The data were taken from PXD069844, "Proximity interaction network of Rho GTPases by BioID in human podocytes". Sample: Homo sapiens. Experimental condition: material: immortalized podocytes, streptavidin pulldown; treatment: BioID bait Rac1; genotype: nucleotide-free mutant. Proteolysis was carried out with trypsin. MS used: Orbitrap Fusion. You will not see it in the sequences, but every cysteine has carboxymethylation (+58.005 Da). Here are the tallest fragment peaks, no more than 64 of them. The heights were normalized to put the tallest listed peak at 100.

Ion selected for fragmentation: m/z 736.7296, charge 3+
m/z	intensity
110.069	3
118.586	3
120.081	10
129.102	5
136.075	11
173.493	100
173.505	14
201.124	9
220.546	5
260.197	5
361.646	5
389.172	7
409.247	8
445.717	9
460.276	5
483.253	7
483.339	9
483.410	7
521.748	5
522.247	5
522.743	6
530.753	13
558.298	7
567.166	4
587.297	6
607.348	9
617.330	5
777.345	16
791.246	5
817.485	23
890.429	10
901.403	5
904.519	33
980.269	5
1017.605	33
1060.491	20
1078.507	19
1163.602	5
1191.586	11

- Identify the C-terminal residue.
  That is lysine (K).

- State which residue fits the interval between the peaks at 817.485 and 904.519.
  The separation is 87.034, consistent with serine (S) at residue mass 87.032.

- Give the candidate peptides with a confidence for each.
  RPFSQCLSTIISPLFAELK [firm]

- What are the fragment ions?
  y2 +LK 260.197, y4 +AE 460.276, y5 +F 607.348, y7 +PL 817.485, y7²⁺ 409.247, y8 +S 904.519, y9 +I 1017.605, b6 777.345, b6²⁺ 389.172, b7 +L 890.429, b7²⁺ 445.717, b9 +ST 1078.507, b10 +I 1191.586, y1-H2O 129.102, b9-H2O 1060.491, b9-H2O²⁺ 530.753, b10-H2O²⁺ 587.297, a10 1163.602, internal LS 201.124, internal PLFAE 558.298, Imm-F 120.081